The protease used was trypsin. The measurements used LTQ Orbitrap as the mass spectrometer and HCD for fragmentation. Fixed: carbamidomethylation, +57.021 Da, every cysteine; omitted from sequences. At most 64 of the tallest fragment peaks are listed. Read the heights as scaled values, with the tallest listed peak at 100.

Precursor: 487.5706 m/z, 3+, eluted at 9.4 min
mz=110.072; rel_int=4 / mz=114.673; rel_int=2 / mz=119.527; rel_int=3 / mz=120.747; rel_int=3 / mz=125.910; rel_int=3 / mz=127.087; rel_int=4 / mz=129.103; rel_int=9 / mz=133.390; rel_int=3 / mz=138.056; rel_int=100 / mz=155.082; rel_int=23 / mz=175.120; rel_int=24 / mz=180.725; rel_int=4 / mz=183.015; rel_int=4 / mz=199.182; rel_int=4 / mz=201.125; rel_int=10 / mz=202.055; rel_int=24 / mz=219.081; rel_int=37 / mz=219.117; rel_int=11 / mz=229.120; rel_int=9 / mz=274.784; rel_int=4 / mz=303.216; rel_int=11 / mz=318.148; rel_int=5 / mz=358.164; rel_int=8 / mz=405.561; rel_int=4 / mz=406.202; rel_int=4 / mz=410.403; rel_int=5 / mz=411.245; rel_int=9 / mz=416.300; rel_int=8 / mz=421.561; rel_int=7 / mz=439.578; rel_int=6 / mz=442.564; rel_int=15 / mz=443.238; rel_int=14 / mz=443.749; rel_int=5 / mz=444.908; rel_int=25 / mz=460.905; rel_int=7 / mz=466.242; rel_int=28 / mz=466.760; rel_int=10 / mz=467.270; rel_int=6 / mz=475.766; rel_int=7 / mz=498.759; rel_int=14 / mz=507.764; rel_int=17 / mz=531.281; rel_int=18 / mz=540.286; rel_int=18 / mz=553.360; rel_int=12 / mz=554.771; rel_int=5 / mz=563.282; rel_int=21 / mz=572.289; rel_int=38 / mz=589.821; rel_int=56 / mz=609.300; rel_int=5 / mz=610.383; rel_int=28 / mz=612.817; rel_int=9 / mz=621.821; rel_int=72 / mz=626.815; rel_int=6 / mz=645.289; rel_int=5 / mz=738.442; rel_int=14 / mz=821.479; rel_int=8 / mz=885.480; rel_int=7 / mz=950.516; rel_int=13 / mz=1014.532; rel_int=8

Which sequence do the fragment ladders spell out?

Precursor: m/z 487.5706; charge: 3+; neutral mass: 1459.690 Da.

Reading from the C-terminal end, the y series starts at water plus a proton (19.018):
y1 175.120: +156.102 = R
y2 303.216: +128.096 = K
y3 416.300: +113.084 = L/I
y4 553.360: +137.060 = H
y5 610.383: +57.023 = G
y6 738.442: +128.059 = Q
y7 885.480: +147.038 = M(+15.99)
y8 1014.532: +129.052 = E
Last y -> MH+ (whole peptide): 446.17 = residues not identified by this step

The b series is read from the N-terminus and starts from a proton (1.007):
b2 219.081: +218.074 = a gap that fits A + M(+15.99), or M + S (order open)
b3 318.148: +99.067 = V

Given the precursor mass, the b ion at 318.148 and the y ion at 1014.532 break bonds that are 129.02 apart: E

The steps fix {218.074}VEEM(+15.99)QGHLKR, where a mass stands for residues that they leave open. I and L are not distinguished.

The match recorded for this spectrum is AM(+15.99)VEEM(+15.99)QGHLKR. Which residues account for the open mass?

218.074 Da is AM(+15.99), whose residues add up to 218.073.
The whole peptide comes to 1459.691 Da, against 1459.690 measured.

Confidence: 99%
Labelled peaks: [(110.072, "immonium H"), (155.082, "b2-CH4SO"), (175.120, "y1"), (201.125, "internal VE-CO"), (219.081, "b2"), (229.120, "internal VE"), (303.216, "y2"), (318.148, "b3"), (358.164, "internal VEE"), (411.245, "y7-CH4SO(2+)"), (416.300, "y3"), (443.238, "y7(2+)"), (466.242, "p-CH4SO(3+)"), (475.766, "y8-CH4SO(2+)"), (498.759, "y8-H2O(2+)"), (507.764, "y8(2+)"), (540.286, "y9-CH4SO(2+)"), (553.360, "y4"), (563.282, "y9-H2O(2+)"), (572.289, "y9(2+)"), (589.821, "y10-CH4SO(2+)"), (610.383, "y5"), (612.817, "y10-H2O(2+)"), (621.821, "y10(2+)"), (738.442, "y6"), (821.479, "y7-CH4SO"), (885.480, "y7"), (1014.532, "y8")]